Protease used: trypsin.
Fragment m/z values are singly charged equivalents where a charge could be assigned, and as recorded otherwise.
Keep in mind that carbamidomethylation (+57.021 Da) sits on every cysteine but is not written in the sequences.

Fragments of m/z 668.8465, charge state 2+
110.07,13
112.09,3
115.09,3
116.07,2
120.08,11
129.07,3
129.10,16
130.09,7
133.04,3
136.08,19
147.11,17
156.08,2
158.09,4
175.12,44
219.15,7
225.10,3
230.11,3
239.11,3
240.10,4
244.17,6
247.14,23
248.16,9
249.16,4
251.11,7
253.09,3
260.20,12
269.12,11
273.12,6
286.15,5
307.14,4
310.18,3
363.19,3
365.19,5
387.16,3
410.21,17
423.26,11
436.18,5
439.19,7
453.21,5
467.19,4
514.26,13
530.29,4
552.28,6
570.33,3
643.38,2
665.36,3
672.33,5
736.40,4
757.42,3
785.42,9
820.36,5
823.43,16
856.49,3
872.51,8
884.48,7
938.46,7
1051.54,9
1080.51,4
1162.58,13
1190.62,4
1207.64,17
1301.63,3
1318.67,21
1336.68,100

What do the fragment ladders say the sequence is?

Precursor m/z 668.8465, charge 2+, neutral mass 1335.678 Da.

Here is the y series, read from the C-terminus and starting from water plus a proton (19.018):
y1 175.12: +156.10 = R
y3 453.21: +278.09 = tentatively D + Y, or F + M, or M + M(+15.99), order unknown
y4 552.28: +99.07 = V
y5 665.36: +113.08 = L/I
y6 736.40: +71.04 = A
y7 823.43: +87.03 = S
y8 938.46: +115.03 = D
y9 1051.54: +113.08 = L/I
y10 1207.64: +156.10 = R
Remainder from the last y ion to MH+: 129.05 = E

b fragments, read from the N-terminus, starting with one proton (1.007):
b2 286.15: +285.14 = tentatively E + R, or V + W, order unknown
b4 514.26: +228.11 = tentatively D + L/I, or E + V, or M + P, order unknown
b6 672.33: +158.07 = tentatively A + S, or G + T, order unknown
b7 785.42: +113.09 = L/I
b8 884.48: +99.06 = V
b10 1162.58: +278.10 = tentatively D + Y, or F + M, order unknown
Whole peptide (MH+, less water) minus the last b ion: 156.10 = R

From these steps alone: ERLDSALV[278.10 Da]R. Any L could be I.

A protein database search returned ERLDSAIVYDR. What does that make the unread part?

278.10 = YD (calculated 278.090)
The peptide's calculated mass is 1335.678 Da.

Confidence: 99%
Fragment ions:
* 112.09 = imm. R-17
* 136.08 = imm. Y
* 158.09 = y1-17
* 175.12 = y1
* 269.12 = b2-17
* 273.12 = y2-17
* 286.15 = b2
* 436.18 = y3-17
* 453.21 = y3
* 514.26 = b4
* 552.28 = y4
* 665.36 = y5
* 672.33 = b6
* 736.40 = y6
* 757.42 = a7
* 785.42 = b7
* 823.43 = y7
* 856.49 = a8
* 884.48 = b8
* 938.46 = y8
* 1051.54 = y9
* 1162.58 = b10
* 1190.62 = y10-17
* 1207.64 = y10
* 1336.68 = parent